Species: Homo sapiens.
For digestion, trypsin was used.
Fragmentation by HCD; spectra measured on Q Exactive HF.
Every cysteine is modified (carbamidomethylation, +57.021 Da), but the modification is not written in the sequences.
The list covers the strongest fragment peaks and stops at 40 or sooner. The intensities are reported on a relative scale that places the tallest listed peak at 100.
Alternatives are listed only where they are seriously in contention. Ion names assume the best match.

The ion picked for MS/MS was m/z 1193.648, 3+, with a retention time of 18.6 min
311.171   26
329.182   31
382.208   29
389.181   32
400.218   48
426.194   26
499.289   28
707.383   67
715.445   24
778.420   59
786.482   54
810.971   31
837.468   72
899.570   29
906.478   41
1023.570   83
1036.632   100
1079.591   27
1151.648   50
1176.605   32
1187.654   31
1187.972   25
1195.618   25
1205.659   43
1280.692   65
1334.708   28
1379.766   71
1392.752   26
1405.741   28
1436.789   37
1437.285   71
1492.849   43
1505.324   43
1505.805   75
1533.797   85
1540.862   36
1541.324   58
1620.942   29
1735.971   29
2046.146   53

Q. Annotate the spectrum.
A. y9+ (1036.632), b16+ (1533.797), y18++ (1023.570), a16+ (1505.805), y26++ isotope (1437.285), y12+ (1379.766), b8+ (707.383), y11+ (1280.692), b9+ (778.420), y7+ (786.482), y18+ (2046.146), y10+ (1151.648), b5+ (400.218), b13+ (1205.659), y13+ (1492.849), y27++ (1505.324), b10+ (906.478), y26++ (1436.789), y21++ (1187.654), b4+ (329.182), y14++ (810.971), y14+ (1620.942), y15+ (1735.971), b5-H2O+ (382.208), y8+ (899.570), b15+ (1405.741), b14+ (1334.708), b6+ (499.289), b4-H2O+ (311.171), y25-NH3++ (1392.752), precursor-NH3+++ (1187.972), y6+ (715.445)

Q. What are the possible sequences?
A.
  GSLAAVAHAQSLVEAQPNVDKLVEDHLAVQSLIR (prob. 99%)

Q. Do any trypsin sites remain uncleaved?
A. Yes, 1: after K21.

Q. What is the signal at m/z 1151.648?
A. m/z 1151.648, ion y10+, the last 10 residues (DHLAVQSLIR), charge 1+.